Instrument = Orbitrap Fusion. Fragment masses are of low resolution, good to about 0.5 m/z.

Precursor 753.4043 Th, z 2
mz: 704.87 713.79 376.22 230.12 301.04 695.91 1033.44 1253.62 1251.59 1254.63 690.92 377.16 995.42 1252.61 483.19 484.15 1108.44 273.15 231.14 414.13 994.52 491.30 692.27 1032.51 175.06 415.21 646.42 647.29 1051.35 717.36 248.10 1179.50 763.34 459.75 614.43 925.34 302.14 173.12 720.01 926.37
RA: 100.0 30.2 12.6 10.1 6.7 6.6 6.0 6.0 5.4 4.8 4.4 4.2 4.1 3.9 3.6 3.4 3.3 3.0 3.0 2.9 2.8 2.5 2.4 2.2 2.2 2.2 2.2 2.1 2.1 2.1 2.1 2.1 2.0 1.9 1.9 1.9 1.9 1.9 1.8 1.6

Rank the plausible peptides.
[+229.1629]-ALS[+79.9663]YASLDK[+229.1629] - very likely

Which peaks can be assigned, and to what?
376.22 y1, 491.30 y2, 301.04 b1, 414.13 b2, 994.52 y7-H3PO4, 483.19 b3-H3PO4, 646.42 b4-H3PO4, 717.36 b5-H3PO4, 1032.51 b8-H3PO4, 273.15 a1, 704.87 parent-H3PO4²⁺, 377.16 y1 iso1

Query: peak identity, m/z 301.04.
m/z 301.04 is due to b1, that is, the first residue (A), charge 1+.

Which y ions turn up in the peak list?
y1 and y2.